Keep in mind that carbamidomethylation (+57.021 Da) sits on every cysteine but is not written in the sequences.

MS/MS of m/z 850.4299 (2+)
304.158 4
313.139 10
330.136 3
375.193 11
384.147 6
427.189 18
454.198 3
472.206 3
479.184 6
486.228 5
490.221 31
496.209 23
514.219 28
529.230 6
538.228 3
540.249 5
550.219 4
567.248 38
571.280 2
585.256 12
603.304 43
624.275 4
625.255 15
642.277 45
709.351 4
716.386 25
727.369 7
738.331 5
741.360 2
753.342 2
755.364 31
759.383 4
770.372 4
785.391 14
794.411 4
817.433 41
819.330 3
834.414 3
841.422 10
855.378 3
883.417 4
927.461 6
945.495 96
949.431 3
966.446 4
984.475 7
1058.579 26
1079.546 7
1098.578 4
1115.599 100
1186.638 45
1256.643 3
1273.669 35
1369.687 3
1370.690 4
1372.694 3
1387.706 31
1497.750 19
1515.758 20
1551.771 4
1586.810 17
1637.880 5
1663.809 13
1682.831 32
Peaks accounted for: 1115.60 y10, 945.50 y8, 1186.64 y11, 642.28 b7, 603.30 y5, 817.43 y7, 567.25 b6-H2O, 1273.67 y12, 1387.71 y13, 490.22 y4, 755.36 b8, 514.22 b5, 1058.58 y9, 716.39 y6, 496.21 b5-H2O, 1515.76 y14, 1497.75 y14-H2O, 427.19 b4, 1586.81 y15, 625.26 b7-NH3, 785.39 y15-NH3++, 585.26 b6, 375.19 y3, 841.42 precursor-H2O++, 727.37 a8, 1079.55 b11-H2O, 984.48 b10, 738.33 b8-NH3, 486.23 a5, 1098.58 y10-NH3, 624.28 b7-H2O, 966.45 b10-H2O, 1370.69 y13-NH3, 883.42 b9, 304.16 y2, 472.21 y4-H2O, 1256.64 y12-NH3, 330.14 int QNS, 1369.69 y13-H2O
Peptide call: [+42.0106]-AAQNSAGIQTLLDAER
Posterior probability: 0.99
Alternatives: none
Molecular formula: C70H118N22O27
Monoisotopic mass: 1698.8537 Da
Explained intensity: 86%
Bond coverage: 14 of 15
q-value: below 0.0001
Protein's organism: Periconia digitata
Measured neutral mass: 1698.845 Da
Residues the ladder does not order: E15-R16

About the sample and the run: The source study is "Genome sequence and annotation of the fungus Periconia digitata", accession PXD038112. Material from Periconia digitata was analysed. Experimental condition: strain: Y3 (CNCM I-4278); material: mycelium. Digestion protease: trypsin. The spectra were recorded on timsTOF Pro.